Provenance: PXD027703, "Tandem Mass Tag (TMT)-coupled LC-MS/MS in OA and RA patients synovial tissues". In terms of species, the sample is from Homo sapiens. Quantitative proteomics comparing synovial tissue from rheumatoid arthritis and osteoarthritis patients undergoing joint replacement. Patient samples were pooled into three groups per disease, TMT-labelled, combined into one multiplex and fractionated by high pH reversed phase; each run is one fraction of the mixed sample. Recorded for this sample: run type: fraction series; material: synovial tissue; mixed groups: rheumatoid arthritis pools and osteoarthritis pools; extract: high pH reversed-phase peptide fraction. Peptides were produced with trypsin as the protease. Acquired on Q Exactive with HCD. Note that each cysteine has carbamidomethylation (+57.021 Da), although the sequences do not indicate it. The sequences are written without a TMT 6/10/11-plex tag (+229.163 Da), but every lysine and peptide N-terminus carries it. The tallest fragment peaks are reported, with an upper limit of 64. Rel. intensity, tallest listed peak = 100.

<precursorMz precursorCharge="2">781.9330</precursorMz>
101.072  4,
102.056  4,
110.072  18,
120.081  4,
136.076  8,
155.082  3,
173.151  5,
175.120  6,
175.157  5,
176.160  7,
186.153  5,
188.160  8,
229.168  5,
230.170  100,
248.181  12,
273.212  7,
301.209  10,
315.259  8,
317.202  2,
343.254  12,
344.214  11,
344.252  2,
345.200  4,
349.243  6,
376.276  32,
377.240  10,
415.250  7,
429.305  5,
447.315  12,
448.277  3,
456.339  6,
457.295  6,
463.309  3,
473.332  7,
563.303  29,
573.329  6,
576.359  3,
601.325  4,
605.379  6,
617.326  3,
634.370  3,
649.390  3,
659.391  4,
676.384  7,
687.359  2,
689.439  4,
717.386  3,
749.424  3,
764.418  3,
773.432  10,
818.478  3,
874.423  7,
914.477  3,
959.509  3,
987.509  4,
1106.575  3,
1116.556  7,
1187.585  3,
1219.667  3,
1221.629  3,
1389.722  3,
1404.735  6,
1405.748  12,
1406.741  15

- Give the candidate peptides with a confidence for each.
  NLCQELEAK
Estimated probability: 0.99

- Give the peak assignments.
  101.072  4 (immonium Q),
102.056  4 (immonium E),
110.072  18 (?),
120.081  4 (?),
136.076  8 (?),
155.082  3 (?),
173.151  5 (?),
175.120  6 (?),
175.157  5 (?),
176.160  7 (?),
186.153  5 (?),
188.160  8 (?),
229.168  5 (?),
230.170  100 (intact tag),
248.181  12 (?),
273.212  7 (?),
301.209  10 (?),
315.259  8 (?),
317.202  2 (?),
343.254  12 (?),
344.214  11 (b1),
344.252  2 (?),
345.200  4 (?),
349.243  6 (?),
376.276  32 (y1),
377.240  10 (?),
415.250  7 (?),
429.305  5 (a2),
447.315  12 (y2),
448.277  3 (?),
456.339  6 (?),
457.295  6 (b2),
463.309  3 (?),
473.332  7 (?),
563.303  29 (?),
573.329  6 (?),
576.359  3 (y3),
601.325  4 (y8-H2O 2+),
605.379  6 (?),
617.326  3 (b3),
634.370  3 (?),
649.390  3 (?),
659.391  4 (?),
676.384  7 (?),
687.359  2 (?),
689.439  4 (y4),
717.386  3 (?),
749.424  3 (?),
764.418  3 (?),
773.432  10 (prec-NH3 2+),
818.478  3 (y5),
874.423  7 (b5),
914.477  3 (?),
959.509  3 (?),
987.509  4 (b6),
1106.575  3 (y7),
1116.556  7 (b7),
1187.585  3 (b8),
1219.667  3 (y8),
1221.629  3 (?),
1389.722  3 (?),
1404.735  6 (?),
1405.748  12 (?),
1406.741  15 (?)